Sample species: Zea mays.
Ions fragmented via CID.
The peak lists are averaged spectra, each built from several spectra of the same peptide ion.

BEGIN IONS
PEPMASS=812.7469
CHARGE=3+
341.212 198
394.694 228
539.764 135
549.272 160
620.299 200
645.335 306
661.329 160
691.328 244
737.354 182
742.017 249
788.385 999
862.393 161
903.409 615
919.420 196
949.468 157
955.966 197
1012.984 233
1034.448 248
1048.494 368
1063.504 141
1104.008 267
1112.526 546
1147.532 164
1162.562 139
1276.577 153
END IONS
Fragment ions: 341.21: b3; 394.69: y8++; 620.30: y6; 645.34: b12++; 691.33: y7; 742.02: y21+++; 788.39: y8; 903.41: y9; 1012.98: y19++; 1034.45: y10; 1048.49: y20++; 1104.01: y21-NH3++; 1112.53: y21++; 1147.53: y11; 1276.58: y12
Candidate peptides:
1. IVQADAVNHLVELMDPAAGMVDK | firm, 99%
Mods: none
Chemical formula: C105H174N28O34S2
Monoisotopic mass: 2435.2189 Da
Share of listed intensity explained: 76%
Bonds covered: 10 of 22
Residues the ladder does not order: I1-V2, D5-V11, A18-K23